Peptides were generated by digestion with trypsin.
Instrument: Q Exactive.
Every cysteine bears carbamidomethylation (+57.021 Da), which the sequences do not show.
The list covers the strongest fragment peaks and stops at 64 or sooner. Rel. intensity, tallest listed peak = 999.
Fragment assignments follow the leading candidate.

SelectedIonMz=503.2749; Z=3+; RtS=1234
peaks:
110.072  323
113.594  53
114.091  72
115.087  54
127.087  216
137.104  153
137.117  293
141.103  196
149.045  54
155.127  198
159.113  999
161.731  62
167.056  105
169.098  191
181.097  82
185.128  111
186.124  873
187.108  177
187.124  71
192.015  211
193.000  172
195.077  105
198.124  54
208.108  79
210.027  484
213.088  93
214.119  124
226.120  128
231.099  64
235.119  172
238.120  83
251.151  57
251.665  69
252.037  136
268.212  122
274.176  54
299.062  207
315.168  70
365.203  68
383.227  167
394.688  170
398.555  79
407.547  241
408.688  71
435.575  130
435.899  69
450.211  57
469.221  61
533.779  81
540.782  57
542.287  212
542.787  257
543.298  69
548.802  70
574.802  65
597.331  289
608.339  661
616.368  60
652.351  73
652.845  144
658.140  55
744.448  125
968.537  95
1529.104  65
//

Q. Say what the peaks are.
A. 185.128 (y1); 383.227 (y3); 608.339 (y5); 744.448 (y6); 968.537 (y8); 548.802 (y9++); 597.331 (y10++); 398.555 (y10+++); 187.108 (b2); 315.168 (b3); 652.351 (y11-H2O++); 652.845 (y11-NH3++); 169.098 (b2-H2O); 159.113 (a2); 450.211 (internal PQSH); 110.072 (imm H)

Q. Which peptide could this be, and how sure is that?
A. SVQPQSHK[Label:13C(6)15N(2)]PQPTR[Label:13C(6)15N(4)]
Chance of being right: 99%
Not ruled out: nothing close